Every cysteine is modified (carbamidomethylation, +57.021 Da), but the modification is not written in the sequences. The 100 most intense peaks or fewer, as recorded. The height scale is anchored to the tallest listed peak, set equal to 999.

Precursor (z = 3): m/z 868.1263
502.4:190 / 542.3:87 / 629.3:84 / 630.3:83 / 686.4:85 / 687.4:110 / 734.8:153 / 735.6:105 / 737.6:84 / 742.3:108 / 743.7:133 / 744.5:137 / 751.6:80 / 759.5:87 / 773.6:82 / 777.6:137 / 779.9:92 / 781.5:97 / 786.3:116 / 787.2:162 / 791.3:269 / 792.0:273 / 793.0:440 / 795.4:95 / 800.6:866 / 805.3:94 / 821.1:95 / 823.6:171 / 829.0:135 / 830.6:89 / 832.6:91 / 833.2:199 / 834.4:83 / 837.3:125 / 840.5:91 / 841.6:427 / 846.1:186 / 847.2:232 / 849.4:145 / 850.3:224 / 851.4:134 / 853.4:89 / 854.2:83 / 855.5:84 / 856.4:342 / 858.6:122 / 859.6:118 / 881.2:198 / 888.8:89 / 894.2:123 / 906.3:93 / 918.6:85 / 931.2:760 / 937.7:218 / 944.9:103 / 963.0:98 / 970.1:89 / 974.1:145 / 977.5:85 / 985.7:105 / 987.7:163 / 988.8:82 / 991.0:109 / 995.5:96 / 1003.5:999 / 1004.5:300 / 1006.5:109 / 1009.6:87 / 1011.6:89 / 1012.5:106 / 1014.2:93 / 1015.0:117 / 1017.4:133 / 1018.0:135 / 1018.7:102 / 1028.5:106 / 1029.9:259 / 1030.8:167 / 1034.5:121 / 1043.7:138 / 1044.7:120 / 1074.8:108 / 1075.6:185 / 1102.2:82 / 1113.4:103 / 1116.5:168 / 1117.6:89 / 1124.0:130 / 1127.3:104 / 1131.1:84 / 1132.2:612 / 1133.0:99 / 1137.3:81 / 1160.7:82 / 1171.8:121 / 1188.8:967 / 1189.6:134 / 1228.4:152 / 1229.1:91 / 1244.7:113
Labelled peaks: y6 = 759.5; y8 = 1003.5; y10 = 1244.7; b14(2+) = 800.6; b18(2+) = 1043.7; b11(2+) or y5-NH3 = 629.3; y8 M+1 = 1004.5
First choice: RLIINDCLDSGTQLPFIEWAIK
Probability correct: 99%
Other candidates: nothing close
Mods: only the fixed ones
Formula: C118H188N30O34S
Monoisotopic mass: 2601.3625 Da
Matched intensity: 15%
Species: Magallana gigas

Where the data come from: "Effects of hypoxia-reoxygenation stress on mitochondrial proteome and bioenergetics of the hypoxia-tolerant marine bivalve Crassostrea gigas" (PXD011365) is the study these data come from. Species of origin: Magallana gigas. Conditions of this sample: material: gill mitochondria; extract: phosphoprotein-enriched mitochondrial proteins. Protein cleavage by trypsin. Fragment masses are of low resolution, good to about 0.5 m/z.